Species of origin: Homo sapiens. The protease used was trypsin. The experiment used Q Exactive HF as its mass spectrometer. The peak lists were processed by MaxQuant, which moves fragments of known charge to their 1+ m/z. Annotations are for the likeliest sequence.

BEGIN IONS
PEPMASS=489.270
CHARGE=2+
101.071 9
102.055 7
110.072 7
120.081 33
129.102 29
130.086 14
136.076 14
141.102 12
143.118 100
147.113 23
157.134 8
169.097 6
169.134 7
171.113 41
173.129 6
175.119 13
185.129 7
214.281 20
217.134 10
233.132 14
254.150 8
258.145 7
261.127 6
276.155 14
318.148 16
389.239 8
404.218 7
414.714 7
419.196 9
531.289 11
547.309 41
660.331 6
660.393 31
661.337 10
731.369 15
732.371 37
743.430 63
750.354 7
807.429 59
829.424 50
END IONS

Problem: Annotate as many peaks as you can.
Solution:
147.113  y1 +K
276.155  y2 +E
389.239  y3 +I
547.309  y5 +SA
660.393  y6 +I
807.429  y7 +M[+15.9949]
404.218  y7(2+)
171.113  b2 +AV
318.148  b3 +M[+15.9949]
129.102  y1-H2O
130.086  y1-NH3
258.145  y2-H2O
743.430  y7-CH4SO
254.150  b3-CH4SO
143.118  a2
157.134  internal AI-CO
185.129  internal AI
233.132  internal M[+15.9949]I-CO
261.127  internal M[+15.9949]I
419.196  internal M[+15.9949]ISA
102.055  immonium E

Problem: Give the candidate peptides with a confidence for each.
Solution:
#1 AVM[+15.9949]ISAIEK: 99%

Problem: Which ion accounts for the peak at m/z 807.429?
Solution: The ion y7 accounts for m/z 807.429: the last 7 residues (MISAIEK), charge 1+.

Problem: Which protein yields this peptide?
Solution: Splicing factor 3B subunit 3 (SF3B3, Q15393), residues 129 to 137.